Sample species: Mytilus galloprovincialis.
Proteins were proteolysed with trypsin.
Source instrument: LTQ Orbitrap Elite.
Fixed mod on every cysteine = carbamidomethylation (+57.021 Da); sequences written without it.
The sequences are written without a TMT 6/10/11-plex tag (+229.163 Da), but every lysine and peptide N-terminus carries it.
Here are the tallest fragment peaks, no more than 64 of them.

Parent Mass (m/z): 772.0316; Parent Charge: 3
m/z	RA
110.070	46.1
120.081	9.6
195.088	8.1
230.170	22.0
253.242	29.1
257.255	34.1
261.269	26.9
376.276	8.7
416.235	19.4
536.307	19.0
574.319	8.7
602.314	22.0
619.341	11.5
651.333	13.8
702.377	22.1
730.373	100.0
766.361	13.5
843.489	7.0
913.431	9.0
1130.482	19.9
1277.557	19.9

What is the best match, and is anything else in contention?
GEWQHGLFGCFDDCK
Posterior probability: 99%
Runners-up: n/a

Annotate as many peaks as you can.
110.070 is imm. H | 120.081 is imm. F | 195.088 is HG internal | 230.170 is cleaved tag | 376.276 is y1 | 416.235 is b2 | 536.307 is y2 | 574.319 is a3 | 602.314 is b3 | 651.333 is y3 | 702.377 is a4 | 730.373 is b4 | 766.361 is y4 | 913.431 is y5 | 1130.482 is y7 | 1277.557 is y8

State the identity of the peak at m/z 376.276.
Peak m/z 376.276 -> y1: the last residue (K), charge 1+.

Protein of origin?
Uncharacterized protein (MGAL_10B007733, A0A8B6DSI8), residues 2 to 16.